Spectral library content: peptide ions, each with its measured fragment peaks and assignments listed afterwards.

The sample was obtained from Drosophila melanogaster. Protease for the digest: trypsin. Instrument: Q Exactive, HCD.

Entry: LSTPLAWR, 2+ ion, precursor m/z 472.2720
70.066 33 P immonium
72.081 8
74.061 33 T immonium
84.045 25
84.081 15
86.097 100 L/I immonium
87.056 2
88.040 2
101.071 5
102.056 3
110.071 8
120.081 16
129.102 9
130.086 6
136.076 17
147.113 9
153.102 8
155.118 6
158.092 2 y1-NH3
159.092 4 W immonium
166.086 5
171.076 4
171.113 4 int. TP-CO
173.128 13 a2
175.119 15 y1
181.097 3 int. TP-H2O
183.113 15 b2-H2O
183.149 9 int. PL-CO
187.144 5
188.070 6
199.107 3 int. TP
201.123 10 b2
205.097 2
211.144 6 int. PL
218.150 5
221.128 4
227.102 2
238.155 2
239.113 2
258.121 3 int. AW
282.181 3 int. PLA
284.160 8 b3-H2O
294.181 5
321.689 28 y5++
328.196 2
329.181 3
344.170 4 y2-NH3
354.203 2
361.198 5 y2
363.207 14 y6-H2O++
372.214 3 y6++
397.718 3
432.235 21 y3
456.256 3
457.240 5
474.266 3
510.166 2
545.318 21 y4
555.301 2
625.344 2 y5-NH3
642.371 42 y5
699.397 3
743.419 6 y6
830.451 6 y7
Posterior probability: 99%

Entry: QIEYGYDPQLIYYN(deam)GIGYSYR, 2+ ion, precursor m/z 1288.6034
193.097 4 int. YG-CO
196.144 15
197.128 15
204.086 8
214.155 20 a2
221.091 5 int. YG
224.140 7 b2-H2O
225.123 11 b2-NH3
226.118 15 int. PQ
242.150 10 b2
247.108 4
265.117 4 int. EY-CO
275.103 5 int. EY-H2O
293.113 5 int. EY
326.171 5
336.120 6 int. GYD
339.203 16 int. PQL
341.146 4 int. DPQ
345.224 5
350.135 4 int. EYG
353.180 16 b3-H2O
354.164 12 b3-NH3
371.194 16 b3
425.215 6 y3
452.288 5 int. PQLI
454.231 4 int. DPQL
467.194 4
499.178 13
516.245 5 b4-H2O
517.235 6 b4-NH3
573.270 6 b5-H2O
574.253 10 b5-NH3
588.278 4 y4
591.286 4
610.215 4
628.227 4
645.297 21 y5
758.384 5 y6
815.404 83 y7
817.422 8
837.394 5
851.359 17 b7-H2O
869.369 5 b7
930.434 22 y8
1093.495 24 y9
1190.535 5 b10-NH3
1207.572 4 b10
1255.572 5
1256.559 56 y10
1280.600 6
1369.644 29 y11
1482.733 15 y12
1689.838 5 y14-H2O
1690.803 7 y14-NH3
1706.882 8
1707.840 100 y14
1805.867 5
1822.862 19 y15
1985.923 4 y16
2042.971 14 y17
2043.935 14
2205.987 6
2207.024 6
2336.033 4
Posterior probability: 99%

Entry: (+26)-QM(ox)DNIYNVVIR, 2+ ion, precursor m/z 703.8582
110.060 10
110.071 5
120.080 12
126.055 6
126.091 5
127.086 14 a1
129.102 5
130.065 4
136.075 28 Y immonium
159.092 7
175.118 37 y1
178.049 4
183.148 4
193.096 21
195.076 14
210.123 14
221.091 6
230.076 4 int. DN
238.118 12 b2-CH4SO
251.101 5
259.074 10
271.175 5 y2-NH3
278.112 4 int. YN
285.089 9 b2-NH3
288.202 18 y2
302.115 6 b2
308.123 6
326.171 4
336.117 9
374.100 4
377.180 6 int. YNV
387.270 27 y3
400.116 12 b3-NH3
405.138 10
422.165 6
432.151 4
443.120 5
450.160 17
451.156 5
469.137 12
486.163 6
486.338 13 y4
488.145 4
514.158 11 b4-NH3
515.154 5
518.222 7
563.242 6
582.221 8
583.356 4 y5-NH3
600.380 40 y5
603.316 5
627.242 11 b5-NH3
644.264 4 b5
654.828 4
662.859 5
663.352 4
746.414 4 y6-NH3
763.443 100 y6
773.428 16
876.527 24 y7
886.509 8
990.570 17 y8
1088.579 5
1105.596 29 y9
Posterior probability: 85%